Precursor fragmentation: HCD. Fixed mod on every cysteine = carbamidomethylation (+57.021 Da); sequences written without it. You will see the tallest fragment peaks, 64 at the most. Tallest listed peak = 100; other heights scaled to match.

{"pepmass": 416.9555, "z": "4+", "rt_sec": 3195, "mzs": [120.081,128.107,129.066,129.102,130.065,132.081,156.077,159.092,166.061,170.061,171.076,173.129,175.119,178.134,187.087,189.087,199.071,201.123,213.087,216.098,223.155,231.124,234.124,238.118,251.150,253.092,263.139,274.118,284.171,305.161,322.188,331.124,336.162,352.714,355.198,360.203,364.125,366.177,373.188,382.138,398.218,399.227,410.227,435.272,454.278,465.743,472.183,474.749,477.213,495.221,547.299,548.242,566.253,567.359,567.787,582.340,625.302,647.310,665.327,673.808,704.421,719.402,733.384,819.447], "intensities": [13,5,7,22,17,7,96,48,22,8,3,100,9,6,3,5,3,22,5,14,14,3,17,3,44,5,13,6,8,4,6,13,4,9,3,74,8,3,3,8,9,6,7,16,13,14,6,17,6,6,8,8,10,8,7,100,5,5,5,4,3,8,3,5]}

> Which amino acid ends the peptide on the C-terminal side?
Histidine, H.

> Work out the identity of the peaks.
156.077 is y1 +H | 284.171 is y2 +K | 454.278 is y4 +AV | 567.359 is y5 +L | 704.421 is y6 +H | 352.714 is y6²⁺ | 819.447 is y7 +D | 410.227 is y7²⁺ | 474.749 is y8²⁺ +E | 567.787 is y9²⁺ +W | 625.302 is y10²⁺ +D | 201.123 is b2 +SL | 465.743 is y8-H2O²⁺ | 673.808 is y11-NH3²⁺ | 173.129 is a2 | 322.188 is internal HLA | 331.124 is internal TND | 364.125 is internal EDH-H2O | 366.177 is internal DHL | 382.138 is internal EDH | 495.221 is internal EDHL | 159.092 is immonium W

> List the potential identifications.
SLTNDWEDHLAVKH, 0.99

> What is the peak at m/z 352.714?
Assignment for m/z 352.714: y6²⁺, i.e. the last 6 residues (HLAVKH), charge 2+.

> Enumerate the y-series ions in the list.
y1, y2, y4, y5, y6, y7, y8, y9 and y10.

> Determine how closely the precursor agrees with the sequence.
The calculated m/z equals 416.9561; accordingly, the error equals -1.5 ppm.